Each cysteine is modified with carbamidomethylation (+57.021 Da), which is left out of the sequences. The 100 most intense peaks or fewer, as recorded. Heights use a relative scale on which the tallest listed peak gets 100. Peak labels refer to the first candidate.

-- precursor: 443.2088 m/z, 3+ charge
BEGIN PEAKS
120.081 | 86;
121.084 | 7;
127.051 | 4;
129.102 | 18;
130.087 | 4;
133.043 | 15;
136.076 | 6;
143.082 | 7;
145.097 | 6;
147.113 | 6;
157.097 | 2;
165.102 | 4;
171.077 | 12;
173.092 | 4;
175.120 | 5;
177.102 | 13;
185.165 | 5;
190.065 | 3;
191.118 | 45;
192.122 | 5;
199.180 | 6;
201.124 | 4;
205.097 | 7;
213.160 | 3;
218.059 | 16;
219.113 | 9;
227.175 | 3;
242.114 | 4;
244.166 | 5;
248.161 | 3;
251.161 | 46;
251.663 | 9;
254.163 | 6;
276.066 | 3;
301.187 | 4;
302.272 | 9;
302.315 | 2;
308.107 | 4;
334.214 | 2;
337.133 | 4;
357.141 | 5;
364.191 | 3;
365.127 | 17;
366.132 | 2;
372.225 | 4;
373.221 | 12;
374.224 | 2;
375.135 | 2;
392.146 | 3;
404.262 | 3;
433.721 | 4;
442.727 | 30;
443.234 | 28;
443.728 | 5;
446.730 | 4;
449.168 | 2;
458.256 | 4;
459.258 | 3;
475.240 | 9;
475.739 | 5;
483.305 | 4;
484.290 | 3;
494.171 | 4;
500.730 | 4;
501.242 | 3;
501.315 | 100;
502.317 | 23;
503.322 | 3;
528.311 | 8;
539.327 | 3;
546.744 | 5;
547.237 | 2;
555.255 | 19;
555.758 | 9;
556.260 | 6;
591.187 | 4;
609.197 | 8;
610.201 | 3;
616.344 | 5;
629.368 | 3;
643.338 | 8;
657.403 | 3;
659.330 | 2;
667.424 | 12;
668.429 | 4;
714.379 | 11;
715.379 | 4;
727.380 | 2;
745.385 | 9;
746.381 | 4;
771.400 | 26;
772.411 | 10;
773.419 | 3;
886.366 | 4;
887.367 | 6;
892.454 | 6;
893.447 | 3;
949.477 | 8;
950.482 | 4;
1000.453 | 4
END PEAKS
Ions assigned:
* 120.08 = imm(F)
* 121.08 = imm(F)+i
* 129.10 = y1-H2O
* 130.09 = y1-NH3
* 133.04 = imm(C(cam))
* 147.11 = y1
* 177.10 = internal GF-CO
* 190.07 = internal CG-CO
* 191.12 = a2
* 192.12 = a2+i
* 205.10 = internal GF
* 218.06 = internal CG
* 219.11 = b2
* 248.16 = y2
* 251.16 = y4^2
* 251.66 = y4^2+i
* 254.16 = internal PR
* 308.11 = internal FC
* 364.19 = y6-H2O^2
* 365.13 = internal FCG
* 366.13 = internal FCG+i
* 392.15 = internal FED
* 404.26 = y3
* 446.73 = y7^2
* 449.17 = internal GFED
* 475.24 = y8^2
* 475.74 = y8^2+i
* 483.31 = y4-H2O
* 484.29 = y4-NH3
* 494.17 = internal CGFE
* 501.32 = y4
* 502.32 = y4+i
* 503.32 = y4+2i
* 546.74 = y9-NH3^2
* 555.26 = y9^2
* 555.76 = y9^2+i
* 556.26 = y9^2+2i
* 616.34 = y5
* 727.38 = y6-H2O
* 745.39 = y6
* 892.45 = y7
* 949.48 = y8
* 950.48 = y8+i
Rank 1: AFCGFEDPRTK 99%
Monoisotopic mass: 1326.6027 Da; Precursor mass error: +1.4 ppm; Cleavages seen: 9 of 10; Source protein: Plectin (PLEC, Q15149); Protein positions: 4492-4502; Organism: Homo sapiens; Neutral mass: 1326.605 Da

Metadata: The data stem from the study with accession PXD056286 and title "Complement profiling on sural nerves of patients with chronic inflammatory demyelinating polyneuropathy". The sample was prepared from Homo sapiens. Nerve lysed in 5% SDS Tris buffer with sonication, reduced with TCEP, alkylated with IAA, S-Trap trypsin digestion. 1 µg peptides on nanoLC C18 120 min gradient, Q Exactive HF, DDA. Recorded for this sample: material: sural nerve. Proteins were subjected to digestion with trypsin. Fragmentation: HCD; instrument: Q Exactive HF.